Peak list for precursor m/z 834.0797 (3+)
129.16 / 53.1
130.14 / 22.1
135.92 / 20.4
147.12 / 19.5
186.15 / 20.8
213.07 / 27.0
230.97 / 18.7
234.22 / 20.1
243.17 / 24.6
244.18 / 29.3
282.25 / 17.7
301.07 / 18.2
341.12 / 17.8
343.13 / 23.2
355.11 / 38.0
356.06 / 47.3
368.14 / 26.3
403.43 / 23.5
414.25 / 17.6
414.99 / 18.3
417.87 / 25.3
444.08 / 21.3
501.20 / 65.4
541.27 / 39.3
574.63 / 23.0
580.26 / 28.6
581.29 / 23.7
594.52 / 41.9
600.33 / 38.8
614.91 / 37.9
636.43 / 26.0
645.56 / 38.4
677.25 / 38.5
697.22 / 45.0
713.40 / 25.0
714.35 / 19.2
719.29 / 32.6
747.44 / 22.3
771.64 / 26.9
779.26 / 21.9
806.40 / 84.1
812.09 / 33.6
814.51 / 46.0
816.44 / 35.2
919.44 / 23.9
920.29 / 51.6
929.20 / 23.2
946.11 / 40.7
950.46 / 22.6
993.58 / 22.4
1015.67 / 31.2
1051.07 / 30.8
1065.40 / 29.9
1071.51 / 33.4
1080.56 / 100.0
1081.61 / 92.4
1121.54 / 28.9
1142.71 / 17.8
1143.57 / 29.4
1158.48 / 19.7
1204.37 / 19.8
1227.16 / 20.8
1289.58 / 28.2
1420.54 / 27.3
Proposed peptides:
1. IEGDKSAEDGGETMPNGVIVGPLSK - near certain
Mods: none
Molecular formula: C105H174N28O40S
Monoisotopic mass: 2499.2163 Da
Mass error: +0.4 ppm
Backbone bonds with an ion: 12 of 24
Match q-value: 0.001
Protein match: Hypermethylated in cancer 1 protein (hic2.L, A0A8J0UNR0)
Taxon: Xenopus laevis
Interpreted peaks:
* 147.12 = y1
* 234.22 = y2
* 444.08 = y4
* 501.20 = y5
* 600.33 = y6
* 713.40 = y7
* 1080.56 = y11
* 243.17 = b2
* 414.99 = b4
* 594.52 = b12^2
* 1289.58 = b13
* 645.56 = b13^2
* 1420.54 = b14
* 816.44 = b16^2
* 129.16 = y1-18
* 636.43 = b13-18^2

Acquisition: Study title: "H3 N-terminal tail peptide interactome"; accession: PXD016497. The material is from Xenopus laevis. Sample details: material: egg extract; extract: biotinylated H3.3 N-terminal tail peptide pull-down, streptavidin beads. enzyme=trypsin. Acquired on Orbitrap Fusion with HCD. Fragment m/z values are accurate only to about 0.5.